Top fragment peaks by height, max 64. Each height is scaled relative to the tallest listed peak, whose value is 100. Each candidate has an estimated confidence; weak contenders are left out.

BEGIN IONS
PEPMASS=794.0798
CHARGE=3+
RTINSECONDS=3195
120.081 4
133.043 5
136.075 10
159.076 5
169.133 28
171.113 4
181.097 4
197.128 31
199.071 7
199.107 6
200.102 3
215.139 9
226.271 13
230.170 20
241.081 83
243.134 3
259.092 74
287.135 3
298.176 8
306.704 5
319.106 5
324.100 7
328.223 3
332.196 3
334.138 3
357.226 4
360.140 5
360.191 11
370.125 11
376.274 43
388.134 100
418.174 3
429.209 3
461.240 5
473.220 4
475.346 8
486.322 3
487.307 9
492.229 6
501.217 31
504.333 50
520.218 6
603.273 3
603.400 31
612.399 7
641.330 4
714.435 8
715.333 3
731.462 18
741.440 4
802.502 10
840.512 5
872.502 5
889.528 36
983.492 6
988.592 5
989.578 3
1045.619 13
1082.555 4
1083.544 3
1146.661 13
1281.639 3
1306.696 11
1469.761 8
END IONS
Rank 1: [Acetyl]-SEEIITPVYC[Carbamidomethyl]TGVSAQVQK[TMT6plex], probability 99%
Elemental formula: C101[13C]4H171N24[15N]O35S
Monoisotopic mass: 2379.2195 Da
Intensity explained: 88%
Bond coverage: 14 of 18
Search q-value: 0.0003
Organism: Homo sapiens
Residues the ladder does not order: S1-E2, I5-V8
Fragment ions: 133.043 imm. C(cam) | 136.075 imm. Y | 159.076 int TG | 169.133 int PV-CO | 171.113 int TP-CO | 181.097 int TP-H2O | 197.128 int PV | 199.107 int TP | 200.102 int AQ | 215.139 int IT | 230.170 tag ion | 241.081 b_2-H2O | 243.134 int EI | 259.092 b_2 | 287.135 int SAQ | 298.176 int TPV | 319.106 int C[Carbamidomethyl]TG | 324.100 int YC[Carbamidomethyl] | 328.223 int IIT | 360.140 a_3 | 360.191 int PVY | 370.125 b_3-H2O | 376.274 y_1 | 388.134 b_3 | 418.174 int C[Carbamidomethyl]TGV | 461.240 int TPVY | 473.220 a_4 | 486.322 y_2-H2O | 487.307 y_2-NH3 | 501.217 b_4 | 504.333 y_2 | 520.218 int PVYC[Carbamidomethyl] | 603.400 y_3 | 714.435 y_4-NH3 | 731.462 y_4 | 802.502 y_5 | 872.502 y_6-NH3 | 889.528 y_6 | 988.592 y_7 | 1045.619 y_8 | 1146.661 y_9 | 1306.696 y_10 | 1469.761 y_11

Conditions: The biological source of the sample is Homo sapiens. Experimental condition: strain: SaOS-2; material: osteosarcoma cells; tmt mix: MST4 overexpression and empty vector control, three replicates each. The protease here was trypsin. Instrument = Orbitrap Fusion; fragmentation = HCD.